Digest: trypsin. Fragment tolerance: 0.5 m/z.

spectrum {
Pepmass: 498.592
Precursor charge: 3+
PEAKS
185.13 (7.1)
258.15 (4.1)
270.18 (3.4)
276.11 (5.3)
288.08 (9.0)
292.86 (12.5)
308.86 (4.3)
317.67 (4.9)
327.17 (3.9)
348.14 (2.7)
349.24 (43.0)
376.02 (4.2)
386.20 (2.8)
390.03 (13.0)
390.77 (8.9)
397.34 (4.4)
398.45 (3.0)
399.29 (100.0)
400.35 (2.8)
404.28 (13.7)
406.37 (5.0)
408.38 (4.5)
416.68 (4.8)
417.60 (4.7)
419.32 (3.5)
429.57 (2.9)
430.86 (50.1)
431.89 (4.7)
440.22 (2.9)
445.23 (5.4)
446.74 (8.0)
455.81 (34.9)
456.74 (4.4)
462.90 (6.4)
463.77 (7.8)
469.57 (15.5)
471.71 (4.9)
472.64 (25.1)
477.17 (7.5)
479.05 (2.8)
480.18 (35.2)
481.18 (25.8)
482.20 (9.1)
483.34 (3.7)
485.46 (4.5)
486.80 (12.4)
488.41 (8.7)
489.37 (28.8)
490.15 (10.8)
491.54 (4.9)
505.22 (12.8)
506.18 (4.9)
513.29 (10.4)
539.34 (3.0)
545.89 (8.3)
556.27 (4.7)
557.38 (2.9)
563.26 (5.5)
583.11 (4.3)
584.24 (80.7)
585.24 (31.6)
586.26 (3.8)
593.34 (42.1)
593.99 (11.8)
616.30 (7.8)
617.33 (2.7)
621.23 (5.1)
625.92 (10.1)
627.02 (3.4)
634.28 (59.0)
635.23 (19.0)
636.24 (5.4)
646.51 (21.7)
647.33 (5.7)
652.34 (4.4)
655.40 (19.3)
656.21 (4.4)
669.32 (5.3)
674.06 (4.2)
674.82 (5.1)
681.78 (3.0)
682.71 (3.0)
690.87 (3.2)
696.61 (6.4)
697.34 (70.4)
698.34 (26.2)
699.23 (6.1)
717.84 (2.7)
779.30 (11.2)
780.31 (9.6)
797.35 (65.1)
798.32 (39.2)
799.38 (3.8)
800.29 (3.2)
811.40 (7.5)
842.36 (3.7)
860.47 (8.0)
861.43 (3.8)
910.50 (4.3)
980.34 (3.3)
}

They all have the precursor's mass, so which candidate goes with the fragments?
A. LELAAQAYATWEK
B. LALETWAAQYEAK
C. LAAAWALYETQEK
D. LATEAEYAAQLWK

LAAAWALYETQEK, option C. Matching the b and y ions to the spectrum gives 10 for A, 6 for B, 18 for C and 7 for D.

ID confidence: 99%
Fragment matches:
b2: 185.13
y2-H2O: 258.15
y2: 276.11
b6(2+): 292.86
b4: 327.17
b7(2+): 349.24
y3-H2O: 386.20
y6(2+): 399.29
y3: 404.28
b8(2+): 430.86
y7(2+): 455.81
y4: 505.22
y4 M+1: 506.18
b5: 513.29
b10(2+): 545.89
y9(2+) or b6: 584.24
y5-H2O: 616.30
y5: 634.28
y5 M+1: 635.23
y11-H2O(2+): 646.51
y11(2+): 655.40
y12(2+): 690.87
b7: 697.34
b7 M+1: 698.34
y6-H2O: 779.30
y6: 797.35
y6 M+1: 798.32
b8: 860.47
b8 M+1: 861.43
y7: 910.50